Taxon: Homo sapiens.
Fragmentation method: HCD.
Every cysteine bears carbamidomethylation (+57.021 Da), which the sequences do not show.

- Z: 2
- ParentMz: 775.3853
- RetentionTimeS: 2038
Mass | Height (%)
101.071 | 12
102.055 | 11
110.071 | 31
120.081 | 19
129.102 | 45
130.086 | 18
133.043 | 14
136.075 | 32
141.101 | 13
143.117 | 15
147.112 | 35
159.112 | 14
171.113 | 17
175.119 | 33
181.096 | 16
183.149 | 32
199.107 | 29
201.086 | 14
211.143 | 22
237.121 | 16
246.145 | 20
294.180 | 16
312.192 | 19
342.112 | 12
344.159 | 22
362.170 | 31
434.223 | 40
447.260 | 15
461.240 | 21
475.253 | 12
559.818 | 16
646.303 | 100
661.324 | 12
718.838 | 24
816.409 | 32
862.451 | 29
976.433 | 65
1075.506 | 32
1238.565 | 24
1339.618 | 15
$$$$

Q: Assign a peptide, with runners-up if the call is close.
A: LPTYVCGLPDGTEK
Confidence in the match: good, 90%

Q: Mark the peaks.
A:
immonium E 102.055
y1-H2O 129.102
y1-NH3 130.086
immonium C(cam) 133.043
immonium Y 136.075
internal GL-CO 143.117
y1 147.112
internal GL 171.113
internal PT-H2O 181.096
a2 183.149
internal PT 199.107
b2 211.143
b3-H2O 294.180
b3 312.192
internal PTY-H2O 344.159
internal PTY 362.170
y4 434.223
a4 447.260
internal PTYV 461.240
b4 475.253
y6 646.303
y13²⁺ 718.838
y8 816.409
y9 976.433
y10 1075.506
y11 1238.565
y12 1339.618